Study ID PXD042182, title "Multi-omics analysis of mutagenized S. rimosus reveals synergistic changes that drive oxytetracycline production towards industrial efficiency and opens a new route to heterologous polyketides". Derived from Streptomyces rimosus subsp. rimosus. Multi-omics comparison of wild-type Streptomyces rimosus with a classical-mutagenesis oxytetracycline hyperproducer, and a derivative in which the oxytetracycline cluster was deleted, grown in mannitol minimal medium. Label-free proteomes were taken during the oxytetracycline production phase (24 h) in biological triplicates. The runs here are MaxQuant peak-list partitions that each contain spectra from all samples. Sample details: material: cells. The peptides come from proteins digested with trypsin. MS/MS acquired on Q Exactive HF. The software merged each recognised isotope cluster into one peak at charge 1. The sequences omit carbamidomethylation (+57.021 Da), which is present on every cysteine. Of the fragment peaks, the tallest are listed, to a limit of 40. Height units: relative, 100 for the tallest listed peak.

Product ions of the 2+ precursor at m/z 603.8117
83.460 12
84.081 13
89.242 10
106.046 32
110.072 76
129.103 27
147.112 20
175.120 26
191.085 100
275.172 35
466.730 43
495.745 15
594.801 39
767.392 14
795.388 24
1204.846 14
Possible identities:
- RPMGGAPGAHGAK [0.90]
Calculated mass: 1205.6088 Da | Explained intensity: 55% | Bonds covered: 3 of 12 | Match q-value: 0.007 | Source protein: WXG100 family type VII secretion target (SRIMR7_10650, A0ABY3YY10) | Location: 504-516 | Species: Streptomyces rimosus
Assignments: Imm-K-NH3 (84.081), Imm-H (110.072), y_1-H2O (129.103), y_1 (147.112), y_3 (275.172), b_10²⁺ (466.730), precursor-H2O²⁺ (594.801), b_9 (795.388)